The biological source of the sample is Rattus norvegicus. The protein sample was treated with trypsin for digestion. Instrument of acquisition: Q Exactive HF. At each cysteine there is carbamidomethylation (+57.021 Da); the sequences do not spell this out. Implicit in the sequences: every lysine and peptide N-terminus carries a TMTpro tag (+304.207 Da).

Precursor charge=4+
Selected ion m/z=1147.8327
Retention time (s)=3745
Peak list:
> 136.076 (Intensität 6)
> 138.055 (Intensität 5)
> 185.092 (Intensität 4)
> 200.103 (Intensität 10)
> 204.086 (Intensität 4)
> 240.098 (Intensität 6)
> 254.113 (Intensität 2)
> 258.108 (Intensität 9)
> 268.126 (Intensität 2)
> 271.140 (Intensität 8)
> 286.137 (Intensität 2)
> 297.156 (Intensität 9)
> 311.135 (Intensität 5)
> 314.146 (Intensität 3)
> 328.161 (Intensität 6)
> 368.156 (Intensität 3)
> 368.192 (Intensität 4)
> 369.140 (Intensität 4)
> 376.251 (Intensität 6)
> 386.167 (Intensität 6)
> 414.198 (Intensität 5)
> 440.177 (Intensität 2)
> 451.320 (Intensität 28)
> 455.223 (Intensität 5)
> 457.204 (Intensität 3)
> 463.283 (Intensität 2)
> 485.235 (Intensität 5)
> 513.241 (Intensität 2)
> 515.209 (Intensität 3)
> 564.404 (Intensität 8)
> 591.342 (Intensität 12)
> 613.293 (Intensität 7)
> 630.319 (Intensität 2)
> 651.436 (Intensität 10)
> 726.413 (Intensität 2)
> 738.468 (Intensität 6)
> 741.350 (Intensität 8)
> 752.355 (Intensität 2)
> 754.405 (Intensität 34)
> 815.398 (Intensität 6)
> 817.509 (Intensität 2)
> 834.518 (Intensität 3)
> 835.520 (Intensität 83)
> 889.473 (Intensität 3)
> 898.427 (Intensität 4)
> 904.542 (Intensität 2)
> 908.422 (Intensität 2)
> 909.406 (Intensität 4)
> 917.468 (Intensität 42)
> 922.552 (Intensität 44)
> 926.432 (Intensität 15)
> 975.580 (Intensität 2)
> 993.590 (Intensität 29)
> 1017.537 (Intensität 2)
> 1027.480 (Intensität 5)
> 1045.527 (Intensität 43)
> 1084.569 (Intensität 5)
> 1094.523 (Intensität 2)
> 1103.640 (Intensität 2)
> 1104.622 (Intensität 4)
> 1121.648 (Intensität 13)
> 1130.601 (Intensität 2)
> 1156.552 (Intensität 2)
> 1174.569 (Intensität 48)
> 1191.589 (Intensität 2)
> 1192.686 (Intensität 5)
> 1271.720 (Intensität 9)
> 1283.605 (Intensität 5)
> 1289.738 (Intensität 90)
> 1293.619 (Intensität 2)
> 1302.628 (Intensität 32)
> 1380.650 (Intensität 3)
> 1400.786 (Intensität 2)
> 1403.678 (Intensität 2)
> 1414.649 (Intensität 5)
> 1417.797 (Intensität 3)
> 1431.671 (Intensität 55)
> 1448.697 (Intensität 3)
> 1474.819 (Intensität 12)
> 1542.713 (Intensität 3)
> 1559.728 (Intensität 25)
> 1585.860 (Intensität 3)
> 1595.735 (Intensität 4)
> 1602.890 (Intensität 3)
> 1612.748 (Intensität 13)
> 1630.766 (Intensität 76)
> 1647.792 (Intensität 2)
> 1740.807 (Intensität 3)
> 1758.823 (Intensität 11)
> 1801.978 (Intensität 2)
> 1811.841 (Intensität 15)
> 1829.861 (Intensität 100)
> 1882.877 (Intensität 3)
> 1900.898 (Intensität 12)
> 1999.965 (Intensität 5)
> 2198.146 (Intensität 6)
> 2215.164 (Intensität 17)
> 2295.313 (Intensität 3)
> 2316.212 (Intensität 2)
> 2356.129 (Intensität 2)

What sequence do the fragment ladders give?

The uncharged mass of the precursor at m/z 1147.8327 (4+) is 4587.302 Da.

Start at 19.018 (water plus a proton) and follow the y series from the C-terminus:
y1 451.320: +432.302 = K(+304.21)
y2 564.404: +113.084 = L/I
y3 651.436: +87.032 = S
y4 738.468: +87.032 = S
y5 835.520: +97.052 = P
y6 922.552: +87.032 = S
y7 993.590: +71.038 = A
y8 1121.648: +128.058 = Q
y9 1192.686: +71.038 = A
y10 1289.738: +97.052 = P
y11 1417.797: +128.059 = Q
y12 1474.819: +57.022 = G
y13 1602.890: +128.071 = Q
y15 1801.978: +199.088 = a gap that could be A + Q
y ion 2215.164: +413.186 = a gap of unknown composition
y ion 2316.212: +101.048 = T
Taking the last y ion from MH+ leaves 2272.10 = a gap of unknown composition

b ladder (N-terminus first), start = proton (1.007):
b1 376.251: +375.244 = A with the terminal +304.21
b2 463.283: +87.032 = S
b3 591.342: +128.059 = Q
b4 754.405: +163.063 = Y
b5 917.468: +163.063 = Y
b6 1045.527: +128.059 = Q
b7 1174.569: +129.042 = E
b8 1302.628: +128.059 = Q
b9 1431.671: +129.043 = E
b10 1559.728: +128.057 = Q
b11 1630.766: +71.038 = A
b12 1758.823: +128.057 = Q
b13 1829.861: +71.038 = A
b14 1900.898: +71.037 = A
b15 1999.965: +99.067 = V

Given the precursor mass, the b ion at 1999.965 and the y ion at 2316.212 break bonds that are 273.14 apart: a gap of unknown composition

Combined: ASQYYQEQEQAQAAV(273.14 Da)T(413.186 Da)(199.088 Da)QGQPAQASPSSLK. These steps give only the mass of each gap. L is written for L/I.

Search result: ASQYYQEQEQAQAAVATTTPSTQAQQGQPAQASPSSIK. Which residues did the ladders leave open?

Gap 273.14 -> ATT (273.132)
Gap 413.186 -> PSTQ (413.191)
Gap 199.088 -> AQ (199.096)
Its calculated mass is 4587.297 Da, and the precursor gives 4587.302.

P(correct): 0.99
Peak labels:
imm(Y): 136.076
int PS: 185.092
int QA: 200.103
int QE-H2O: 240.098
int QE: 258.108
int AQA: 271.140
int QPA: 297.156
int QQG: 314.146
int QAQ: 328.161
int QEQ-H2O: 368.156
int PAQA: 368.192
b1: 376.251
int QEQ: 386.167
int PSTQ: 414.198
y1: 451.320
int PAQAS: 455.223
int QEQA: 457.204
b2: 463.283
int PSTQA: 485.235
int QEQE: 515.209
y2: 564.404
b3: 591.342
int PSTQAQ: 613.293
y3: 651.436
a4: 726.413
y4: 738.468
b4: 754.405
y5-H2O: 817.509
y5: 835.520
a5: 889.473
y6-H2O: 904.542
b5: 917.468
y6: 922.552
y7-H2O: 975.580
y7: 993.590
a6: 1017.537
b6: 1045.527
y8-H2O: 1103.640
y8-NH3: 1104.622
y8: 1121.648
b7-H2O: 1156.552
b7: 1174.569
y9: 1192.686
y10-H2O: 1271.720
y10: 1289.738
b8: 1302.628
a9: 1403.678
b9-NH3: 1414.649
y11: 1417.797
b9: 1431.671
y12: 1474.819
b10-NH3: 1542.713
b10: 1559.728
y13-NH3: 1585.860
y13: 1602.890
b11-H2O: 1612.748
b11: 1630.766
b12-H2O: 1740.807
b12: 1758.823
y15: 1801.978
b13-H2O: 1811.841
b13: 1829.861
b14-H2O: 1882.877
b14: 1900.898
b15: 1999.965
y19-NH3: 2198.146
y19: 2215.164
y20: 2316.212
b19-H2O: 2356.129